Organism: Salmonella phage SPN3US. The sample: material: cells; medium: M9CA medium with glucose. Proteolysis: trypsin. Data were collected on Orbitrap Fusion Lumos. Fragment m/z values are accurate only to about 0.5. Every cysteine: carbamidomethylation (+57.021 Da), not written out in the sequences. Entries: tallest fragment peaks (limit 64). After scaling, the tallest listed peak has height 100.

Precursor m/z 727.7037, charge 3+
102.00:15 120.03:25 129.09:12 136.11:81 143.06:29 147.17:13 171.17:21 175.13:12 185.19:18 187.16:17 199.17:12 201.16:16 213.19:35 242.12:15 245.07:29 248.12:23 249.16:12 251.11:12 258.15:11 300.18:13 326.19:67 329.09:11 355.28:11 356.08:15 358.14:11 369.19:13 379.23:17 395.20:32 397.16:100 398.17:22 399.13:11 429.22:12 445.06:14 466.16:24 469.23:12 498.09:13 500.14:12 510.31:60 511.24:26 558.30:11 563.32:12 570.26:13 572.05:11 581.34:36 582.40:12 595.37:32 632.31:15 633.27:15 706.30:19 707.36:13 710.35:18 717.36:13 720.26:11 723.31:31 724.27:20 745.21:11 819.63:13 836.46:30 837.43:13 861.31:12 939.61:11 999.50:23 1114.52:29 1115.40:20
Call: (ac)-LGLALAEDEIDYLQEAFTK (90%)
Precursor mass error: +0.2 ppm
Intensity explained: 62%
Bonds covered: 15 of 18
Observed mass: 2180.089 Da
Order not fixed by the main ion series: L1-G2, D8-I10
Assignments: 147.17 = y1, 248.12 = y2, 395.20 = y3, 466.16 = y4, 595.37 = y5, 723.31 = y6, 836.46 = y7, 999.50 = y8, 1114.52 = y9, 213.19 = b2, 326.19 = b3, 397.16 = b4, 510.31 = b5, 581.34 = b6, 710.35 = b7, 129.09 = y1-H2O, 706.30 = y6-NH3, 379.23 = b4-H2O, 563.32 = b6-H2O, 185.19 = a2, 369.19 = a4, 120.03 = imm. F, 136.11 = imm. Y, 398.17 = b4 iso1, 511.24 = b5 iso1, 582.40 = b6 iso1, 837.43 = y7 iso1, 1115.40 = y9 iso1